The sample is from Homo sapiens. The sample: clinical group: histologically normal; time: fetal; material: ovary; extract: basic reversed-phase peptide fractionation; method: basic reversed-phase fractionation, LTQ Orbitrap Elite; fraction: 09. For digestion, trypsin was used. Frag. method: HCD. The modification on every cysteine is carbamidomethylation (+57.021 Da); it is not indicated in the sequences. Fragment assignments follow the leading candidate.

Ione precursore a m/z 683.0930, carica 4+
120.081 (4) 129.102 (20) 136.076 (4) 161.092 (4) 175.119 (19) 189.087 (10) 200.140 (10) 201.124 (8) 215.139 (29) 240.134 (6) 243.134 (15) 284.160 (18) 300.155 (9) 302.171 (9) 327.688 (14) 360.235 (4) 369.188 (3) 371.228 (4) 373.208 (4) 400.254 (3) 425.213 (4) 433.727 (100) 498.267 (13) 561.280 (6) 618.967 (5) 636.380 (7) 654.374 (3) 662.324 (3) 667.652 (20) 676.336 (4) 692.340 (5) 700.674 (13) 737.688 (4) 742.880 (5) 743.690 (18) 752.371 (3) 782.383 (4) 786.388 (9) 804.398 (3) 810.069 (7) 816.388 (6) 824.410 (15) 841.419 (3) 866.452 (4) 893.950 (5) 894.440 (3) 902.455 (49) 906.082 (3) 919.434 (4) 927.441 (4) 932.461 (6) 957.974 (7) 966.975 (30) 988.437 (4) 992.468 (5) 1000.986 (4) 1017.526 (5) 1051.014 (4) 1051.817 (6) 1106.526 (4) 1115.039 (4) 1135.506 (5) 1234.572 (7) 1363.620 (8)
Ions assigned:
120.081: immonium F
161.092: a2
175.119: y1
189.087: b2
200.140: internal AK
201.124: internal SL
215.139: internal TL
284.160: b3-H2O
302.171: b3
327.688: y5++
369.188: internal RDP
373.208: b4
400.254: internal SLAK
425.213: y7-NH3++
433.727: y7++
498.267: y4
561.280: y14+++
654.374: y5
667.652: y17+++
692.340: internal PDRPPE
700.674: y18+++
743.690: y19+++
752.371: y6-NH3
782.383: y13-NH3++
786.388: y20+++
810.069: y21+++
841.419: y14++
866.452: y7
927.441: y16++
932.461: b17++
992.468: y17-NH3++
1000.986: y17++
1106.526: y19-NH3++
1115.039: y19++
Best hit: TSLAKEVFGDTLNESRDPDRPPER [confident]
Monoisotopic mass: 2728.3416 Da | Mass error: +0.5 ppm | Explained intensity: 60%